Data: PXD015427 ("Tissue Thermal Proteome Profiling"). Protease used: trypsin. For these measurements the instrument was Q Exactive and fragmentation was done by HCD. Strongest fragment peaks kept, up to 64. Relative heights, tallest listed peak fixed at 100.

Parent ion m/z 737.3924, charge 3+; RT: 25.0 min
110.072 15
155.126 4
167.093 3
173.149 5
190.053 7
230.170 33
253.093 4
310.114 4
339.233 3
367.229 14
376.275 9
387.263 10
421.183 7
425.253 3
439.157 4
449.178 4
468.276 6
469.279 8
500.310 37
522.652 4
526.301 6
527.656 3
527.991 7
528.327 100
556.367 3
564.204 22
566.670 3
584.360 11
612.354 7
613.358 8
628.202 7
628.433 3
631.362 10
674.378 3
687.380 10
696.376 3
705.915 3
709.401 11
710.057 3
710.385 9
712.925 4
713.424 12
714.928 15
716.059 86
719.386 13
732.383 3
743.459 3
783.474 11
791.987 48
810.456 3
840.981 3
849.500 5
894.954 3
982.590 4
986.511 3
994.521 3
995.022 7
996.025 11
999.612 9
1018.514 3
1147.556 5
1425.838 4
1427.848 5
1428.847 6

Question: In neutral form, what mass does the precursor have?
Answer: 2209.155 Da, from (m/z − 1.00728) × 3.

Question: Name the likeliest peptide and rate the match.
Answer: [+42.0106]-M[+15.9949]EGHDPK[+229.1629]EPEQLRK[+229.1629]
Certainty: 0.99

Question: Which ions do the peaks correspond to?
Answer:
| m/z | ion |
|---|---|
| 376.28 | y1 +K[+229.1629] |
| 387.26 | y4++ +QLR |
| 999.61 | y6 +PE |
| 500.31 | y6++ |
| 743.46 | y8++ +K[+229.1629]E |
| 791.99 | y9++ +P |
| 849.50 | y10++ +D |
| 612.35 | y11+++ +H |
| 631.36 | y12+++ +G |
| 674.38 | y13+++ +E |
| 190.05 | b1 +[+42.0106]-M[+15.9949] |
| 628.20 | b5 |
| 628.43 | y3-NH3 |
| 982.59 | y6-NH3 |
| 783.47 | y9-NH3++ |
| 840.98 | y10-NH3++ |
| 449.18 | b4-CH4SO |
| 564.20 | b5-CH4SO |
| 1018.51 | b7-CH4SO |
| 1147.56 | b8-CH4SO |
| 716.06 | prec-CH4SO+++ |
| 310.11 | int(GHD) |
| 439.16 | int(EGHD) |
| 584.36 | int(PK[+229.1629]E) |
| 810.46 | int(PK[+229.1629]EPE) |
| 110.07 | immonium H |
| 230.17 | whole tag |